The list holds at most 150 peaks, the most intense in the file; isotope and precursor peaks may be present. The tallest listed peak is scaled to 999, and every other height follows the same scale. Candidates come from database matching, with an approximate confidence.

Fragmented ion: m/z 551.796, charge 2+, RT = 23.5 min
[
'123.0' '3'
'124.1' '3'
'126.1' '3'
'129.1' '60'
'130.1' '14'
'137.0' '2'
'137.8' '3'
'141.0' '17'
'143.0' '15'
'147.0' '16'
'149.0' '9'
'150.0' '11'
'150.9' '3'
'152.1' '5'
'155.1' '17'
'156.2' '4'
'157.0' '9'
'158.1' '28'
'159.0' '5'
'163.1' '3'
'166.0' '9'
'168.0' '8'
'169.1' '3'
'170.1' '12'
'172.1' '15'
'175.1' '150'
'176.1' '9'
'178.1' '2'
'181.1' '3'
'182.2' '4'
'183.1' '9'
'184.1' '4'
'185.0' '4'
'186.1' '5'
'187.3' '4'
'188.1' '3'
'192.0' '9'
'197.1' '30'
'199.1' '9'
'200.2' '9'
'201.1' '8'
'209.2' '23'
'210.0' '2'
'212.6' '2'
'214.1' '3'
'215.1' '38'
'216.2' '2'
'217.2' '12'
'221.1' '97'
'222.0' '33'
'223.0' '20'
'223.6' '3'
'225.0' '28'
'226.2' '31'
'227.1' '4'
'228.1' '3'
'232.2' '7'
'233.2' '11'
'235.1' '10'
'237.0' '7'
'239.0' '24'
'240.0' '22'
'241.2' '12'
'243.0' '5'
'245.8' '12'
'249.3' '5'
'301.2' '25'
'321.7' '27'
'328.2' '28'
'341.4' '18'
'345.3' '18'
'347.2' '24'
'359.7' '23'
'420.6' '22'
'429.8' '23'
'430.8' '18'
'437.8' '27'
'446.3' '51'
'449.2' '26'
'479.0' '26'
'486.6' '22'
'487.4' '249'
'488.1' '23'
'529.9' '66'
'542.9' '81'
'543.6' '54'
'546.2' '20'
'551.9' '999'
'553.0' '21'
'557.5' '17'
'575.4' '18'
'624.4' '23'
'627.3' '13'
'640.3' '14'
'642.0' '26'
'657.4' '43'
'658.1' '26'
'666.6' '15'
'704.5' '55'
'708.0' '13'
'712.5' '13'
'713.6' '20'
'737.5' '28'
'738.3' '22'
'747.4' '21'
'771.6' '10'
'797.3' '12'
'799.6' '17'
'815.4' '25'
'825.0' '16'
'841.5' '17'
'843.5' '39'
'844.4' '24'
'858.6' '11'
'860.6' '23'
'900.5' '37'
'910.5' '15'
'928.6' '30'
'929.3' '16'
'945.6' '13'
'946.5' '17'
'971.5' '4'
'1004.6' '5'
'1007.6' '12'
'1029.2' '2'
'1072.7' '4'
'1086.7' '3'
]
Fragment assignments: y1 +R at 175.1, y3 +GL at 345.3, y4 +T at 446.3, y5 +E at 575.4, y6 +E at 704.5, y7 +R at 860.6, y8^2+ +L at 487.4, b5 at 657.4, b7 +TG at 815.4, b8 +L at 928.6, y1-17 at 158.1, y3-17 at 328.2, y7-17 at 843.5, b2-18 at 225.0, b5-17 at 640.3, b7-18 at 797.3, b8-18 at 910.5, a2 at 215.1, p-18^2+ at 542.9, y7-17 13C at 844.4
Possible identities: {"ELREETGLR": "high, 99%"}
Formula: C45H79N15O17
Backbone bonds with an ion: 8 of 8
Protein match: Nudix hydrolase (MSMEG_5118, A0R2H6)
Protein's organism: Mycolicibacterium smegmatis
Measured neutral mass: 1101.577 Da
Residues whose order the peaks leave open: none

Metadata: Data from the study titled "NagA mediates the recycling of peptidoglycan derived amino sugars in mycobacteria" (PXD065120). Species sampled: Mycolicibacterium smegmatis. The sample: material: whole cells; medium: Middlebrook 7H9; time: mid-exponential phase (OD600 0.8); genotype: wild type. The proteins had been digested by trypsin. Instrument = Orbitrap Fusion. Fragment masses are of low resolution, good to about 0.5 m/z.